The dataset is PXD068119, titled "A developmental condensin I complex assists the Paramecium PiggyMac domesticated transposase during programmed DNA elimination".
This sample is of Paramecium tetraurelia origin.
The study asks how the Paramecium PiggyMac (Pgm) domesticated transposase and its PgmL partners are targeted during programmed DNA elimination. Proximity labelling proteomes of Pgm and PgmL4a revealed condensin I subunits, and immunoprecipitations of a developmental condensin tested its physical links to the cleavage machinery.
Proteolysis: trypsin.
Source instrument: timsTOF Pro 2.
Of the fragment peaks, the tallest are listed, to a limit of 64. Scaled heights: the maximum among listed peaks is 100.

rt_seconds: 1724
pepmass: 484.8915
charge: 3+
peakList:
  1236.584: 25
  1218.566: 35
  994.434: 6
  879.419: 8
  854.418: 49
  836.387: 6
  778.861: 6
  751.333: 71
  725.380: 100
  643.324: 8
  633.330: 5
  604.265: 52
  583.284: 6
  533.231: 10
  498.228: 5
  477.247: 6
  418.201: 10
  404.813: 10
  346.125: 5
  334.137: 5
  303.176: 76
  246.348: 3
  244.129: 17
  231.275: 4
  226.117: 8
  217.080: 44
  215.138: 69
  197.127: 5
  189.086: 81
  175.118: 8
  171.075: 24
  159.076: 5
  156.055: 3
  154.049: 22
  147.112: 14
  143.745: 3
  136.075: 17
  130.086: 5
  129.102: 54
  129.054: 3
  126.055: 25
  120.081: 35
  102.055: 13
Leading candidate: SEELDKFADDQR
Estimated probability: 0.99
Calculated mass: 1451.6529 Da; Error: -0.1 ppm; Bond coverage: 9 of 11; Organism: Paramecium tetraurelia; Order not fixed by the main ion series: S1-E2, L4-D5
Ion assignments: 175.118 (y1), 303.176 (y2), 418.201 (y3), 533.231 (y4), 604.265 (y5), 751.333 (y6), 879.419 (y7), 1236.584 (y10), 217.080 (b2), 346.125 (b3), 1218.566 (y10-H2O), 189.086 (a2), 244.129 (DK internal), 334.137 (FAD internal), 102.055 (imm E), 120.081 (imm F)